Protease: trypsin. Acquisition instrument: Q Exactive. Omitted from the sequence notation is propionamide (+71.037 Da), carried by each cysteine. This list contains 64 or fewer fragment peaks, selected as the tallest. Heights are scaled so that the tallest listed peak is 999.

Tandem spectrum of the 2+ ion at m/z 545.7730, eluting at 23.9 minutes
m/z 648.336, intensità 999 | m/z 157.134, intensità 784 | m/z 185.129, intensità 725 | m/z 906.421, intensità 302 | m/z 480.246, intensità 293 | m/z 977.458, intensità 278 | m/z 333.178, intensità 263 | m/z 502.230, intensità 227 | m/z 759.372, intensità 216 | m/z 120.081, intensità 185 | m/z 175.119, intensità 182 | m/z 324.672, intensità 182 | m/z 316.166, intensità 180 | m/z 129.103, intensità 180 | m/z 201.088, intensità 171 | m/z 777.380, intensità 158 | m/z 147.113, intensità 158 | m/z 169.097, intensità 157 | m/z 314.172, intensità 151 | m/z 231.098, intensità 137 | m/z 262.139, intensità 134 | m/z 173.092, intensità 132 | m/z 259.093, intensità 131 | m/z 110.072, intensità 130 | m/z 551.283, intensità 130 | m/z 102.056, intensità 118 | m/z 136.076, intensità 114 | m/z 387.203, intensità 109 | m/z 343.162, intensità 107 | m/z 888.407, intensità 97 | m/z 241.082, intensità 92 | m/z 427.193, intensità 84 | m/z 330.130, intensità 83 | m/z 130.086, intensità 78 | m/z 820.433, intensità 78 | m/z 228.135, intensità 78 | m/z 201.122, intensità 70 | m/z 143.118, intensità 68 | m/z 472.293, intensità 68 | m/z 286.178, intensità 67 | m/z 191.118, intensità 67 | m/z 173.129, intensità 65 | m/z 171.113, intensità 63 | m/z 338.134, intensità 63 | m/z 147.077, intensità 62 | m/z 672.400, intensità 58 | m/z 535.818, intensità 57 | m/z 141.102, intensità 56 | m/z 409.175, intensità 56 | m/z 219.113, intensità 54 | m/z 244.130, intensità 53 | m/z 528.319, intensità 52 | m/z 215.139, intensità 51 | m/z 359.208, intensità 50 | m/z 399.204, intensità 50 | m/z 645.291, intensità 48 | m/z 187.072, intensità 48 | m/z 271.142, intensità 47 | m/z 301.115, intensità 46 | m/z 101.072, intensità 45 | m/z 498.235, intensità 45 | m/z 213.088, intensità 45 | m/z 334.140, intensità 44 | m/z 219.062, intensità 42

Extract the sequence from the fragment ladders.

Neutral precursor mass: 1089.531 Da, from m/z 545.7730 at charge 2+.

Start at 19.018 (water plus a proton) and follow the y series from the C-terminus:
y1 147.113: +128.095 = K
y2 262.139: +115.026 = D
y3 333.178: +71.039 = A
y4 480.246: +147.068 = F
y5 551.283: +71.037 = A
y6 648.336: +97.053 = P
y7 777.380: +129.044 = E
y8 906.421: +129.041 = E
y9 977.458: +71.037 = A
MH+ - last y ion: 113.08 = L/I

b series, N-terminal residue first, counted from a proton (1.007):
b2 185.129: +184.122 = perhaps A + L/I (order unknown)
b3 314.172: +129.043 = E

Assigned peptide LAEEPAFADK, theoretical mass 1089.534 Da. The steps do not tell L from I, so the letters chosen there are not shown by the ladders.

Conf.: 90%
Fragment annotation: 102.056: imm. E; 120.081: imm. F; 129.103: y(1)-H2O; 130.086: y(1)-NH3; 141.102: internal PA-CO; 147.113: y(1); 157.134: a(2); 169.097: internal PA; 173.092: internal AE-CO; 185.129: b(2); 187.072: internal AD; 191.118: internal AF-CO; 201.088: internal AE; 219.113: internal AF; 231.098: internal EE-CO; 241.082: internal EE-H2O; 244.130: y(2)-H2O; 259.093: internal EE; 262.139: y(2); 286.178: a(3); 314.172: b(3); 316.166: internal PAF; 324.672: y(6) 2+; 330.130: internal AEE; 333.178: y(3); 334.140: internal FAD; 387.203: internal PAFA; 480.246: y(4); 502.230: internal PAFAD; 551.283: y(5); 648.336: y(6); 759.372: y(7)-H2O; 777.380: y(7); 888.407: y(8)-H2O; 906.421: y(8); 977.458: y(9)